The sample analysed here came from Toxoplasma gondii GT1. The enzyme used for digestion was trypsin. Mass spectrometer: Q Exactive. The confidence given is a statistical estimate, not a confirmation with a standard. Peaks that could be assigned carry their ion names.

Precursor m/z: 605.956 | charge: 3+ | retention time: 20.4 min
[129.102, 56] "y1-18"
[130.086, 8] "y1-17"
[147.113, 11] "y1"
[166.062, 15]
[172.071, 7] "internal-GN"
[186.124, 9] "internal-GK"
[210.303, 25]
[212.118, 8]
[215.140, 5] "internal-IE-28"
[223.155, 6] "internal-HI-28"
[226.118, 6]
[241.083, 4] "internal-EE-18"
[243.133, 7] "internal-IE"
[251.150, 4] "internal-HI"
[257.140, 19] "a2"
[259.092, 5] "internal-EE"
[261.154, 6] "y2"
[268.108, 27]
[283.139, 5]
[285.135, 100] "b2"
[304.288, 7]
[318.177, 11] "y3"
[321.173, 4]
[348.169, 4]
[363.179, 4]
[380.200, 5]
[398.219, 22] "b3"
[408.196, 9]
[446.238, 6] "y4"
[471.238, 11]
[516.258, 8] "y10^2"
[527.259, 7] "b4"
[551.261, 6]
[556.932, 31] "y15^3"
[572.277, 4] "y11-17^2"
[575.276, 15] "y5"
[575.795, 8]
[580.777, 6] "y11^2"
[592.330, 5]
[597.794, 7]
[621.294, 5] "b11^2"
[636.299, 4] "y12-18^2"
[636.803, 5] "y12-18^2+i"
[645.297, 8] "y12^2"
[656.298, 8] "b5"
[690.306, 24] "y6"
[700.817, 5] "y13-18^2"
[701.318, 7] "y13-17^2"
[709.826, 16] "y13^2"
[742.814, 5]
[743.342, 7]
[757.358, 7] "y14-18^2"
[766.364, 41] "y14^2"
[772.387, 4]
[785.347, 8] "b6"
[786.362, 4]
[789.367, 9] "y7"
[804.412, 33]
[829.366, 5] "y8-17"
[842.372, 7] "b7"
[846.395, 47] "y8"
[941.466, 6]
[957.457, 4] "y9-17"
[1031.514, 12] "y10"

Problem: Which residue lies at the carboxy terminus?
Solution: Residue: lysine (K).

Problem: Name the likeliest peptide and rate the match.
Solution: {"FHIEEEGKGVDEQGNK": 0.99}